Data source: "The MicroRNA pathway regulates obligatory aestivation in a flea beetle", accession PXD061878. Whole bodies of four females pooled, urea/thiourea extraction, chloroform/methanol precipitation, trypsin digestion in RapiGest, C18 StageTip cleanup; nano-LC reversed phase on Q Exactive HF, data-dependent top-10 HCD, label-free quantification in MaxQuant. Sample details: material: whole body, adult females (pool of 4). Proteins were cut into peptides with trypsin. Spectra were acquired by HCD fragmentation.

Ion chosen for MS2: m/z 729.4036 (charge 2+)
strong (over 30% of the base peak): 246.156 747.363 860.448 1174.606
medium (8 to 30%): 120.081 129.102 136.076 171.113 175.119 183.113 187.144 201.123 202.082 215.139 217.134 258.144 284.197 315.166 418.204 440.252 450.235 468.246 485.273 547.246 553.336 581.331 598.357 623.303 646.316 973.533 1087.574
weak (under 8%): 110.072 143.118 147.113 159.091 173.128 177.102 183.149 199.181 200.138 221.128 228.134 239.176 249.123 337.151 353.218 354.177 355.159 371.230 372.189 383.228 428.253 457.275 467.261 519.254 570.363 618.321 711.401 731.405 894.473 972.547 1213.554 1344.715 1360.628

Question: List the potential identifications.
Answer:
1. IGISNLITVEGDAR, secure

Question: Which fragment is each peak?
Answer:
860.448  y8
747.363  y7
246.156  y2
1174.606  y11
973.533  y9
468.246  b5-NH3
187.144  IT-CO internal
1087.574  y10
547.246  y5
646.316  y6
315.166  ISN internal
485.273  b5
581.331  b6-NH3
598.357  b6
171.113  b2
175.119  y1
418.204  y4
215.139  IT internal
202.082  SN internal
258.144  GIS internal
201.123  IS internal
284.197  b3
183.113  IS-H2O internal
428.253  ISNL internal
372.189  GISN internal
457.275  a5
467.261  b5-H2O
143.118  a2
353.218  b4-H2O
371.230  b4
228.134  NL internal
1344.715  y13
570.363  a6
173.128  IS-CO internal
200.138  NL-CO internal

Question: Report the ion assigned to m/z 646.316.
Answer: mz=646.316; ion=y6; description=the last 6 residues (VEGDAR), charge 1+

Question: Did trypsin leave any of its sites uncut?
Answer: No, none.

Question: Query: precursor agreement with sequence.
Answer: Computed m/z 729.4016, giving +2.8 ppm error.

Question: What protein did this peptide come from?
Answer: Uncharacterized protein (PSYICH_LOCUS9961, A0A9P0D3U0), residues 35 to 48.